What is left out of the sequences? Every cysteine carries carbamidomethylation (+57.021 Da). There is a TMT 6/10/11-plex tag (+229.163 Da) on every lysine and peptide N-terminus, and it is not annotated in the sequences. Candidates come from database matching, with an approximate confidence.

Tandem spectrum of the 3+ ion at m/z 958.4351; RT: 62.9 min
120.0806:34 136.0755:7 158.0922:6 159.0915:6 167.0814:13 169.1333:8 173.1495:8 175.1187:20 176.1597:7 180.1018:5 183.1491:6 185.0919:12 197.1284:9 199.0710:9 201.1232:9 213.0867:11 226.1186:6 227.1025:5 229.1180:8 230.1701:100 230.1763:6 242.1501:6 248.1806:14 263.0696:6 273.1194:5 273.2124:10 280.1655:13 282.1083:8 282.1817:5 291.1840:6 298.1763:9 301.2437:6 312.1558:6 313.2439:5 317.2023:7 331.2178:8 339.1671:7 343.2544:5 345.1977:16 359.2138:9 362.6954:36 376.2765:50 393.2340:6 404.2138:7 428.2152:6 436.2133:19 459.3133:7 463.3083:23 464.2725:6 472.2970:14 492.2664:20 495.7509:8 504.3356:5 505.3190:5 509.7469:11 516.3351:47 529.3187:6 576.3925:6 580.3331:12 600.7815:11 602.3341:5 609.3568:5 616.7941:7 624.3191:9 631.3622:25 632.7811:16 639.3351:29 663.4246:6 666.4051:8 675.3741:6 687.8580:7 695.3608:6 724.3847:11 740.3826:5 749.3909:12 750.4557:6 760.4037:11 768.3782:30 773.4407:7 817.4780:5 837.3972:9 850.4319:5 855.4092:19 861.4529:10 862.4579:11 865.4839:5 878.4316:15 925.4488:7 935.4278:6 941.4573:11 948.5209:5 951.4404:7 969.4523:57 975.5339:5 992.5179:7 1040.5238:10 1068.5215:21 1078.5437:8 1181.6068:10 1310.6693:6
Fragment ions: 175.1187 = y1, 935.4278 = y8, 359.2138 = b1, 472.2970 = b2, 609.3568 = b3, 724.3847 = b4, 362.6954 = b4++, 436.2133 = b5++, 509.7469 = b6++, 632.7811 = b8++, 158.0922 = y1-NH3, 273.1194 = y2-NH3, 331.2178 = a1, 120.0806 = imm F, 230.1701 = tag ion
Candidates, best first:
#1 ELHDM(+15.99)FMDMAMLVESQGEMIDR [low]
#2 ELHDMFM(+15.99)DMAMLVESQGEMIDR [very low]
The peaks do not settle the modification site.
Protein match: Syntaxin-1A (Stx1a, P32851); Protein's organism: Rattus norvegicus; Measured neutral mass: 2872.283 Da

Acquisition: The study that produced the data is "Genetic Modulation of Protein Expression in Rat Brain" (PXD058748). Organism(s): Rattus norvegicus. Experimental condition: material: whole brain. The proteins underwent trypsin digestion. Which instrument and fragmentation? Orbitrap Fusion and HCD.